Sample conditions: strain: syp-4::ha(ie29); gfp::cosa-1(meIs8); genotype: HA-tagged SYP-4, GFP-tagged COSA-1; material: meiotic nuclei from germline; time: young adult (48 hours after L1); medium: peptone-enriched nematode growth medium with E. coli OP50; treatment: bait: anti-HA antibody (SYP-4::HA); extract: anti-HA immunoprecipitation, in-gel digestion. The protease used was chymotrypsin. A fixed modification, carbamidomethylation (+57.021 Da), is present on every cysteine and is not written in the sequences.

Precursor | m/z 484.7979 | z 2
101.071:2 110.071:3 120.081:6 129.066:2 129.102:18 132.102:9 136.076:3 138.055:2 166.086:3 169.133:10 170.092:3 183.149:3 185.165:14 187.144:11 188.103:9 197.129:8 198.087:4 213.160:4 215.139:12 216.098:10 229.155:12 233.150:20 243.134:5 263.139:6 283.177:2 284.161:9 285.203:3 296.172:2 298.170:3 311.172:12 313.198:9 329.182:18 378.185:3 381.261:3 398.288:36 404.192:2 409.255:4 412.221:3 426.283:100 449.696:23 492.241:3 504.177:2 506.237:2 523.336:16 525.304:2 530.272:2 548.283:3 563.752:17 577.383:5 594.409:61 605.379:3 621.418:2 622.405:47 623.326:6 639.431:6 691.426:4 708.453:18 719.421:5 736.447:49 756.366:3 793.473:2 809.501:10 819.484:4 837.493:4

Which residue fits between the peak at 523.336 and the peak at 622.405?
Delta = 99.069; match: valine (V) (residue mass 99.068).

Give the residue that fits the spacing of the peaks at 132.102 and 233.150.
The gap amounts to 101.048; the matching residue is threonine (T) at residue mass 101.048.

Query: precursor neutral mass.
967.581 Da, from (m/z − 1.00728) × 2.

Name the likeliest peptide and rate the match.
RGVIPVNTL
Assignment confidence: 99%

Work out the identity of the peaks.
132.102 [y1] | 169.133 [int(PV-CO)] | 185.165 [int(VI-CO)] | 188.103 [int(NT-CO)] | 197.129 [int(PV)] | 198.087 [int(NT-H2O)] | 213.160 [int(VI)] | 215.139 [y2-H2O] | 216.098 [int(NT)] | 233.150 [y2] | 285.203 [a3] | 296.172 [b3-NH3] | 311.172 [int(PVN)] | 313.198 [b3] | 329.182 [y3-H2O] | 398.288 [a4] | 409.255 [b4-NH3] | 412.221 [int(PVNT)] | 426.283 [b4] | 523.336 [b5] | 525.304 [y5-H2O] | 594.409 [a6] | 605.379 [b6-NH3] | 622.405 [b6] | 708.453 [a7] | 719.421 [b7-NH3] | 736.447 [b7] | 809.501 [a8] | 819.484 [b8-H2O] | 837.493 [b8]